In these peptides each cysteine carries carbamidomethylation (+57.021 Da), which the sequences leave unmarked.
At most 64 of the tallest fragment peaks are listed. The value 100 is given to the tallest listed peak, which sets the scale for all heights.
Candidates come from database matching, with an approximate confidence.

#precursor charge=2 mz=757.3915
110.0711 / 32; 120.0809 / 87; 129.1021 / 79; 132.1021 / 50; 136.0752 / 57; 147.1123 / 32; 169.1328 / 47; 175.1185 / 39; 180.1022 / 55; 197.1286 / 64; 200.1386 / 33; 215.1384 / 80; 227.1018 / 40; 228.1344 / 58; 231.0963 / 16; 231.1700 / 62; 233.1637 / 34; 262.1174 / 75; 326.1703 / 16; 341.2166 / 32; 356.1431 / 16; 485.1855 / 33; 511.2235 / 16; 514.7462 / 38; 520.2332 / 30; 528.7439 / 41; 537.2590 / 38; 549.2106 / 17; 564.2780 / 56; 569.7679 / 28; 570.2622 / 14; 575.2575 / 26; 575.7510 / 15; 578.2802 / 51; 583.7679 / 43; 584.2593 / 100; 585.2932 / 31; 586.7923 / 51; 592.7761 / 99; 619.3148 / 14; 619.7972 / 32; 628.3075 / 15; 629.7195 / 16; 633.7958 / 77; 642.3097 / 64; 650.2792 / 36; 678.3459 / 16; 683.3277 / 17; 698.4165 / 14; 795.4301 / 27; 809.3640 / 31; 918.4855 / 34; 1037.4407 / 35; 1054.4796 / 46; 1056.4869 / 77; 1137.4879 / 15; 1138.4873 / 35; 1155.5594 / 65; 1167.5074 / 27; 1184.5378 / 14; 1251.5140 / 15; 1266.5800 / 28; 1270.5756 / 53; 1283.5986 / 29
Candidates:
1) VPEEEKETNVQVL: 0.99
Mods: none; Chemical formula: C65H108N16O25; Backbone bonds with an ion: 7 of 12; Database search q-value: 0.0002; Source protein: Protein arginine N-methyltransferase 5 (Prmt5, Q8CIG8); Protein's organism: Mus musculus
Peak identities: y1 = 132.1021 | y2 = 231.1700 | b2 = 197.1286 | b3 = 326.1703 | b5 = 584.2593 | b9 = 1056.4869 | b9++ = 528.7439 | b10 = 1155.5594 | b10++ = 578.2802 | b11 = 1283.5986 | b11++ = 642.3097 | y3-H2O = 341.2166 | b9-NH3++ = 520.2332 | b10-NH3++ = 569.7679 | b11-NH3 = 1266.5800 | b11-NH3++ = 633.7958 | b12-NH3++ = 683.3277 | a2 = 169.1328 | internal PEE = 356.1431 | internal PEEE = 485.1855

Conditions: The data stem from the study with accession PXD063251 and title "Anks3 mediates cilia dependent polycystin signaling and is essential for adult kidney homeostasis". The sample was prepared from Mus musculus. Sample conditions: strain: Pkd1 flox/flox; Pax8rtTA; TetOCre; material: primary kidney cell culture; extract: anti-Anks3 immunoprecipitate, 75 kDa gel band. Digestion was done with trypsin. Instrument = Q Exactive Plus.